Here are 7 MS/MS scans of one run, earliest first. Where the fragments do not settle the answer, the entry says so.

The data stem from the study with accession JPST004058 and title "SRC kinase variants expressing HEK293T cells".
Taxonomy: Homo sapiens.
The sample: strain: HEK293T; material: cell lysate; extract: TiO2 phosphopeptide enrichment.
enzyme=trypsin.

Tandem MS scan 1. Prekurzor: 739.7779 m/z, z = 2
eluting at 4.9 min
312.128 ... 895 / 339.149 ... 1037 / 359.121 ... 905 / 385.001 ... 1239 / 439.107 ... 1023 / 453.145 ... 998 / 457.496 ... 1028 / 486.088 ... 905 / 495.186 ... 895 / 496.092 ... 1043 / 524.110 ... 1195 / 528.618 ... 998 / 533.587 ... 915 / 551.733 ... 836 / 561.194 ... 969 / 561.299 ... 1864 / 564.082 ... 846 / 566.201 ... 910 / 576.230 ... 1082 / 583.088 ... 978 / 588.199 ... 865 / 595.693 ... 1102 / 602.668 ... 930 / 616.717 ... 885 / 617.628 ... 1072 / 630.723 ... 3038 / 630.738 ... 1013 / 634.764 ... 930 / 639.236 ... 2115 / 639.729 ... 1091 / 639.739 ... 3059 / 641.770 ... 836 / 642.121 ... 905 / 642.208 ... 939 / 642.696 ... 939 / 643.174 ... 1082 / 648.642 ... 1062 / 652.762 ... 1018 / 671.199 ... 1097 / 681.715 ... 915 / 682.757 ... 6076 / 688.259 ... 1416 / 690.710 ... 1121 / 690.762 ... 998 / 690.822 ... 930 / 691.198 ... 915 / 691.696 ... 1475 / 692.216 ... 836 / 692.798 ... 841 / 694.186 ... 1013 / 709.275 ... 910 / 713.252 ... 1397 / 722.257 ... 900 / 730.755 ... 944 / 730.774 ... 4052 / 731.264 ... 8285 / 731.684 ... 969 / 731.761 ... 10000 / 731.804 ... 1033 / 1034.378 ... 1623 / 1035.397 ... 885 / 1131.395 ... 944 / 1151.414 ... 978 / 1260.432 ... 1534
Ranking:
#1 NSQDDY(ph)DEERK, 90%
Mods: phosphorylation on Y6
Molecular formula: C55H84N17O29P
Theoretical neutral mass: 1477.5358 Da
Bond coverage: 4 of 10
Species: Homo sapiens
Stretches of unproven order: Q3-D4, D5-D7, E8-K11
Labelled peaks:
mz,ion
561.299,y4
1034.378,y7
639.236,y9²⁺
682.757,y10²⁺
1131.395,y8-H2O
566.201,y8-H2O²⁺
1260.432,y9-NH3
630.723,y9-NH3²⁺
312.128,b3-H2O
730.774,p-H2O²⁺
731.264,p-NH3²⁺
359.121,internal-QDD
639.739,y9²⁺ 13C
731.761,p-NH3²⁺ 13C

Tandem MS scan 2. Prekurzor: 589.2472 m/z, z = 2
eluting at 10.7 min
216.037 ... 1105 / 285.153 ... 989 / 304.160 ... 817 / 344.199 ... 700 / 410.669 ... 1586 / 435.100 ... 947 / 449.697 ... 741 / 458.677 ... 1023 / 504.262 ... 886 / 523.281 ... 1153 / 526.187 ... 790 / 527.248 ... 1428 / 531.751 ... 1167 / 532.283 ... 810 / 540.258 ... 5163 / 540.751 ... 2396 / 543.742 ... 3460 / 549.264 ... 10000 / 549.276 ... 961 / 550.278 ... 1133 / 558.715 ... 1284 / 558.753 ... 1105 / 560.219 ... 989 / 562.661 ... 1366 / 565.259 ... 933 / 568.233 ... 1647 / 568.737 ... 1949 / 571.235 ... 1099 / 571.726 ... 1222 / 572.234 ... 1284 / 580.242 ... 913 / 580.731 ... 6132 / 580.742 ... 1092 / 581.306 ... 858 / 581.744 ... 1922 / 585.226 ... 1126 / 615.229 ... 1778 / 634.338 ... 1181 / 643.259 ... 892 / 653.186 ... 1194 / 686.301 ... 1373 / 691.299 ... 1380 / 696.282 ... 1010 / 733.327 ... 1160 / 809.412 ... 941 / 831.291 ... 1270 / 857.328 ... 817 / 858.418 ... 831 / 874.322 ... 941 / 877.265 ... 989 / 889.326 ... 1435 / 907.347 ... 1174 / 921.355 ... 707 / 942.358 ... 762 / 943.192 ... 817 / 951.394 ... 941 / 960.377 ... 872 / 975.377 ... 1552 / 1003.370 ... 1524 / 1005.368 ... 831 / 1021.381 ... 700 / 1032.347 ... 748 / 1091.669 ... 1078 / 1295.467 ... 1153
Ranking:
#1 RNTY(ph)VC(cam)ER, 99%
Mods: phosphorylation on Y4 and carbamidomethylation on C6
Molecular formula: C44H73N16O18PS
Theoretical neutral mass: 1176.4747 Da
Bond coverage: 5 of 7
Species: Homo sapiens
Stretches of unproven order: T3-Y4, V5-C6
Labelled peaks:
mz,ion
304.160,y2
907.347,y6
1021.381,y7
615.229,b4
874.322,b6
1003.370,b7
889.326,y6-H2O
696.282,b5-H2O
344.199,a3
975.377,a7
540.258,p-H3PO4²⁺
580.242,p-H2O²⁺
580.731,p-NH3²⁺
580.742,p-H2O²⁺ 13C

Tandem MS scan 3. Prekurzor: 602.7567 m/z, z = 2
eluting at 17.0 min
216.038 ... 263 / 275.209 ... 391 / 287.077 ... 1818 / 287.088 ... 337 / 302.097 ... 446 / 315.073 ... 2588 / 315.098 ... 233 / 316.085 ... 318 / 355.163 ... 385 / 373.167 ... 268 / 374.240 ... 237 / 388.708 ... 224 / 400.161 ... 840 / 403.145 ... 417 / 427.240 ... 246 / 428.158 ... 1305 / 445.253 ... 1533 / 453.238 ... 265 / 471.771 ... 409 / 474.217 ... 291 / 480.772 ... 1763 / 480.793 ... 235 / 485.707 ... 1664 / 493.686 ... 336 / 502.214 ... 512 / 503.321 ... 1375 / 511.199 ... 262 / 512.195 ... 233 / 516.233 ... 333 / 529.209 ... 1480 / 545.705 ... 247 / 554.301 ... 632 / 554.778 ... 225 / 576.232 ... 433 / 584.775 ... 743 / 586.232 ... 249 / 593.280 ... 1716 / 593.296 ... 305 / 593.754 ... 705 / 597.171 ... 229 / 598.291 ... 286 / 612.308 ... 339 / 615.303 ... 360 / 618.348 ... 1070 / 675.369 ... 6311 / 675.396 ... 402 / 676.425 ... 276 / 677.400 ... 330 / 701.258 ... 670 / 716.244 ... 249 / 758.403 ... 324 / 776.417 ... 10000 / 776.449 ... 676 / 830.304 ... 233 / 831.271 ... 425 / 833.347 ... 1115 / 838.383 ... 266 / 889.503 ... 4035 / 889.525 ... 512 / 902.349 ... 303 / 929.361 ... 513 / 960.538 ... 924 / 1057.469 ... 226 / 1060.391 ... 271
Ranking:
#1 SFHTY(ph)DVQK, 85%
#2 another sequence or form, 15%
Mods: phosphorylation on Y5
Molecular formula: C51H74N13O19P
Theoretical neutral mass: 1203.4962 Da
Bond coverage: 4 of 8
Species: Homo sapiens
Stretches of unproven order: S1-F2, T4-Y5, V7-K9
Labelled peaks:
mz,ion
374.240,y3
833.347,y6
485.707,y7²⁺
716.244,b5
831.271,b6
593.754,p-H2O²⁺

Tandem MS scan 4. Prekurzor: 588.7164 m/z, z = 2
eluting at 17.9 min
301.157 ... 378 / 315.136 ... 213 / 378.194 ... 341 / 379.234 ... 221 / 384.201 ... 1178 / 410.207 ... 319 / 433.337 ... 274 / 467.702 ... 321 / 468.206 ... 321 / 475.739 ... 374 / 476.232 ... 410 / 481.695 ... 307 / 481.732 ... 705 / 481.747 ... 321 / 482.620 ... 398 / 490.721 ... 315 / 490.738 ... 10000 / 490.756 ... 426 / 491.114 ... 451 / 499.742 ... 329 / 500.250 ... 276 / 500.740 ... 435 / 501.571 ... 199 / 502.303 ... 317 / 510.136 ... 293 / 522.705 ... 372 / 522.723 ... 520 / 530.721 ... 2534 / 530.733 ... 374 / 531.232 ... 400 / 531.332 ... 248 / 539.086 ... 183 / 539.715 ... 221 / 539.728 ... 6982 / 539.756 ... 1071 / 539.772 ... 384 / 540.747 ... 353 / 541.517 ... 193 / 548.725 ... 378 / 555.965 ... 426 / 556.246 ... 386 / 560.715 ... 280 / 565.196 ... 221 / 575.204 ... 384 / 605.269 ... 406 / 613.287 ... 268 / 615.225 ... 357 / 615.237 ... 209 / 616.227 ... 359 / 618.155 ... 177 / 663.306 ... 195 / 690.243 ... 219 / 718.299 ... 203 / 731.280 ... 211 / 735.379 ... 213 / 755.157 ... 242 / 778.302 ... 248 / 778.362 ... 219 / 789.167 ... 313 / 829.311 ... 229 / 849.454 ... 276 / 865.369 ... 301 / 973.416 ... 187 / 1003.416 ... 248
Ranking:
#1 GSS(ph)FRYS(ph)GR, 85%
#2 GSS(ph)FRY(ph)SGR, 10%
#3 GS(ph)SFRYS(ph)GR, 5%
Mods: phosphorylation on S3 and phosphorylation on S7
Molecular formula: C43H67N15O20P2
Theoretical neutral mass: 1175.4162 Da
Bond coverage: 4 of 8
Stretches of unproven order: G1-S3, S7-R9
Labelled peaks (first sequence):
mz,ion
718.299,y5
865.369,y6
615.225,b5
778.302,b6
301.157,y3-H3PO4
384.201,y6-H3PO4²⁺
467.702,y7-H3PO4²⁺
539.728,p-H3PO4²⁺
468.206,y7-H3PO4²⁺ 13C

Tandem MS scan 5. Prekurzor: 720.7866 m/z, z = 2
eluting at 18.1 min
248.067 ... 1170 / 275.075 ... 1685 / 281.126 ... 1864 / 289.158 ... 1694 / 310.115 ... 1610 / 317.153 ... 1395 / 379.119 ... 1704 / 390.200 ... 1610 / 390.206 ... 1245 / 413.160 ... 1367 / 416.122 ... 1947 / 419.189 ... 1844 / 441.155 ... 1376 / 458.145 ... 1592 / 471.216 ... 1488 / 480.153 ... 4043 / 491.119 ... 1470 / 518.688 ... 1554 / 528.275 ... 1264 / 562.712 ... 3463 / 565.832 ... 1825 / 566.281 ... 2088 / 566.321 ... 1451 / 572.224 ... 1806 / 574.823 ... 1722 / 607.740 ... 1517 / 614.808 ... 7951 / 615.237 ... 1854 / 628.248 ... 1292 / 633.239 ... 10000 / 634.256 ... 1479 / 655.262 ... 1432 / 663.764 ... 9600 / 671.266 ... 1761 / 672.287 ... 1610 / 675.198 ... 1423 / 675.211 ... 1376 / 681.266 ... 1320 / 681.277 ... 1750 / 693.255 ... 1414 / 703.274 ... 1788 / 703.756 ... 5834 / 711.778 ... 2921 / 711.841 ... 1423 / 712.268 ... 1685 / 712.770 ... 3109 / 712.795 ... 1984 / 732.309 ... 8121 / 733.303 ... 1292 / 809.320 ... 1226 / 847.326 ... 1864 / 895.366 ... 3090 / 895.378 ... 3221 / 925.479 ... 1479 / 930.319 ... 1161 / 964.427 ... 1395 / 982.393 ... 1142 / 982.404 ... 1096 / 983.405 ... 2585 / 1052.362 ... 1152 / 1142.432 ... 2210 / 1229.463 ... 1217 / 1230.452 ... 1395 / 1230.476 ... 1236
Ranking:
#1 NPSC(cam)SYVY(ph)TNR, 99%
Mods: carbamidomethylation on C4 and phosphorylation on Y8
Molecular formula: C57H86N17O23PS
Theoretical neutral mass: 1439.5541 Da
Bond coverage: 9 of 10
Species: Homo sapiens
Stretches of unproven order: N10-R11
Labelled peaks:
mz,ion
289.158,y2
390.206,y3
633.239,y4
732.309,y5
895.366,y6
982.404,y7
1142.432,y8
1229.463,y9
615.237,y9²⁺
663.764,y10²⁺
562.712,y8-H2O²⁺
281.126,b3-H2O
441.155,b4-H2O
711.778,p-H2O²⁺
712.268,p-NH3²⁺
1230.476,y9 13C

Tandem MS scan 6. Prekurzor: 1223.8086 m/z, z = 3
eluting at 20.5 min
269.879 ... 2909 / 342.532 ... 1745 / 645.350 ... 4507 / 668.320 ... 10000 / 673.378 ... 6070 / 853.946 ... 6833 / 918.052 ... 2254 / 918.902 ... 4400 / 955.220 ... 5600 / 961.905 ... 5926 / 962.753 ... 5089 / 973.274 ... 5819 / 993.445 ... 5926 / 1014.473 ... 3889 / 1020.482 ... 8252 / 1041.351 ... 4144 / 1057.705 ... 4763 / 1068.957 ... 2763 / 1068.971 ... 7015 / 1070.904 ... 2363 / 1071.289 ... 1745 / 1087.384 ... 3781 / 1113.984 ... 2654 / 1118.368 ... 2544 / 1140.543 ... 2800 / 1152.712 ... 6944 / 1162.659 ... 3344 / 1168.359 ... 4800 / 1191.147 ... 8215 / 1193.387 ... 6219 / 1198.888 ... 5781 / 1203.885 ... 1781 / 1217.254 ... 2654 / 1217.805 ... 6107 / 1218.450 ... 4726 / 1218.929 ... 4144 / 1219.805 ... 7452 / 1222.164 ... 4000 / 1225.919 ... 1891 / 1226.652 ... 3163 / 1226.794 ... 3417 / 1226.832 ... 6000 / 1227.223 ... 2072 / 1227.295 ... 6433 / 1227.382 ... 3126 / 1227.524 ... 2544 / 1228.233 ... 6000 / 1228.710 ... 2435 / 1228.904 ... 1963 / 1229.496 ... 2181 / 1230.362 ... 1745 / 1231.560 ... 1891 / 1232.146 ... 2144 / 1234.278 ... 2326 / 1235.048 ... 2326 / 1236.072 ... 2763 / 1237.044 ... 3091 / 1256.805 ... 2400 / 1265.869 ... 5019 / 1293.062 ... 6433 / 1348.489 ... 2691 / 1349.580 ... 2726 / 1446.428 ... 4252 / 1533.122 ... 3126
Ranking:
#1 NSC(cam)QDS(ph)EADEETSPGFDEQEDGSSSQTANKPSR, 30%
#2 NS(ph)C(cam)QDSEADEETSPGFDEQEDGSSSQTANKPSR, 20%
#3 another sequence or form, 50%
Labelled peaks (first sequence):
mz,ion
1068.971,y20²⁺
1227.524,y23²⁺
1349.580,y25²⁺
1533.122,y28²⁺
1446.428,b12
1118.368,b10-H3PO4
1191.147,p-H3PO4³⁺
1217.805,p-H2O³⁺

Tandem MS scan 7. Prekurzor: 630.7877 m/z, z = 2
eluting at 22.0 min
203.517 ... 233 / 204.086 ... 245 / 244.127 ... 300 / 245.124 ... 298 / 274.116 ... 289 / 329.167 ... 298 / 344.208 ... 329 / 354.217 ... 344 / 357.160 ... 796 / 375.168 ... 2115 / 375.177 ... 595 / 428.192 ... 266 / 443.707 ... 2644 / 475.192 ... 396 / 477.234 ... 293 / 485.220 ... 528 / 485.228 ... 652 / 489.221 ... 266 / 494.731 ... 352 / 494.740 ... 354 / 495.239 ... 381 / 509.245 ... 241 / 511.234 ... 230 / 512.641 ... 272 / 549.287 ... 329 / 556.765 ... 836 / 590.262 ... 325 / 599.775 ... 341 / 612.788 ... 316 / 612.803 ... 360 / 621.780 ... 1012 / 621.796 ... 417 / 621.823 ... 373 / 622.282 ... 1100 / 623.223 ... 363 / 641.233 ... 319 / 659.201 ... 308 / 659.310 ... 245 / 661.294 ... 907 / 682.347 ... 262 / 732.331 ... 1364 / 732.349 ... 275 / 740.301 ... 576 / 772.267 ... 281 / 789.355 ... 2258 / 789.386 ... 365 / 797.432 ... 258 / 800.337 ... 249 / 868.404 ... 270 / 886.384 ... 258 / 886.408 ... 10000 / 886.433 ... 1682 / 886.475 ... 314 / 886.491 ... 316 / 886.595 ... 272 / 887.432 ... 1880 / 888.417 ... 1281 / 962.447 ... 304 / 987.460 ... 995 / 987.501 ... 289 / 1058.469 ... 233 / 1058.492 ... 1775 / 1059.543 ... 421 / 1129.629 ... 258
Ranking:
#1 MAATPGAATY(ph)VK, 99%
Mods: phosphorylation on Y10
Molecular formula: C52H86N13O19PS
Theoretical neutral mass: 1259.5621 Da
Bond coverage: 7 of 11
Species: Homo sapiens
Stretches of unproven order: M1-A2, T9-K12
Labelled peaks:
mz,ion
590.262,y4
661.294,y5
732.331,y6
789.355,y7
886.408,y8
443.707,y8²⁺
987.460,y9
1058.492,y10
375.168,b4
868.404,y8-H2O
485.228,y9-H2O²⁺
357.160,b4-H2O
511.234,b6-H2O
621.780,p-H2O²⁺
622.282,p-NH3²⁺
244.127,internal-AAT
641.233,internal-PGAATY(ph)